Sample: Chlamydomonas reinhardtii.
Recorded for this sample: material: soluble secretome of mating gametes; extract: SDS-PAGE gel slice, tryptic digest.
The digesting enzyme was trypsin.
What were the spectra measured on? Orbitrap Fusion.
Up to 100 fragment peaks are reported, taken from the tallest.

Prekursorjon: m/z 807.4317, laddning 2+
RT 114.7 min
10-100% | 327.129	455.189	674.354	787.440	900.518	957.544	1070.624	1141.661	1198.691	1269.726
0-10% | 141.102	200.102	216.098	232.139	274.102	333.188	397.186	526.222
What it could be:
* ESGAAGALGLINQVTGR - firm
Modifications: none; Formula: C67H116N22O24; Monoisotopic mass: 1612.8533 Da; Mass error: -2.7 ppm; Share of listed intensity explained: 97%; Protein match: indole-3-glycerol-phosphate synthase (CHLRE_13g575800v5, A0A2K3D004); Position in protein: 155-171
Peaks accounted for: 957.544: y(9) | 1198.691: y(12) | 1070.624: y(10) | 1269.726: y(13) | 787.440: y(7) | 674.354: y(6) | 455.189: b(6)-H2O | 1141.661: y(11) | 900.518: y(8) | 327.129: b(4)-H2O | 526.222: b(7)-H2O | 333.188: y(3) | 274.102: b(3) | 216.098: internal SGA | 232.139: y(2) | 200.102: internal GAA